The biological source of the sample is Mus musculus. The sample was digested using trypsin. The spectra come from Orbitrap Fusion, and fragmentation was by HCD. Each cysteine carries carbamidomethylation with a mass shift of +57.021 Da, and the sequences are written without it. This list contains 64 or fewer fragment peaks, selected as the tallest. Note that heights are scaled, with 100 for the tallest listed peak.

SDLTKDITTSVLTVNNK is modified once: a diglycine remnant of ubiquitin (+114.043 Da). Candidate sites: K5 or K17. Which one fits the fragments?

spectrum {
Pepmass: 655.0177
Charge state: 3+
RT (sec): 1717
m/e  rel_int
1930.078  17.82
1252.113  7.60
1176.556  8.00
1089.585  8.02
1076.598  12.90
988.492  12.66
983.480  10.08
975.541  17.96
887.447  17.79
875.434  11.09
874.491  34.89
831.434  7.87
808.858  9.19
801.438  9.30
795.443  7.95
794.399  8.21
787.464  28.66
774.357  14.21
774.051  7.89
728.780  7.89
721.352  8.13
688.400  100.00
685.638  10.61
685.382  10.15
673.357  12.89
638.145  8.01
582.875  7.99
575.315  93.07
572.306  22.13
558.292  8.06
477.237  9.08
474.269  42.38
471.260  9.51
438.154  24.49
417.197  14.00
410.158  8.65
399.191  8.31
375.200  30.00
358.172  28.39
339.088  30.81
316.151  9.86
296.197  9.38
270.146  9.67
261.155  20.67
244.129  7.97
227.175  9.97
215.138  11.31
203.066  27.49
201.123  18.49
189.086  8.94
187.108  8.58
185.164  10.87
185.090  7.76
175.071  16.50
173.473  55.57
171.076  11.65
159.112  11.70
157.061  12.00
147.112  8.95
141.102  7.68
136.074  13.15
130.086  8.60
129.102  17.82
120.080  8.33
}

K5, not K17, is consistent with y4 at 474.269, y5 at 575.315 and y6 at 688.400. So it is K5: SDLTK[+114.0429]DITTSVLTVNNK.

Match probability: 99%
Annotation: 147.11 (y1), 261.16 (y2), 375.20 (y3), 474.27 (y4), 575.32 (y5), 688.40 (y6), 787.46 (y7), 874.49 (y8), 975.54 (y9), 1076.60 (y10), 203.07 (b2), 316.15 (b3), 417.20 (b4), 774.36 (b6), 887.45 (b7), 988.49 (b8), 1176.56 (b10), 129.10 (y1-H2O), 130.09 (y1-NH3), 244.13 (y2-NH3), 358.17 (y3-NH3), 558.29 (y5-NH3), 399.19 (b4-H2O), 175.07 (a2), 159.11 (internal SV-CO), 171.08 (internal TS-H2O), 187.11 (internal SV), 189.09 (internal TS), 201.12 (internal TV), 215.14 (internal LT), 572.31 (internal DLTK[+114.0429])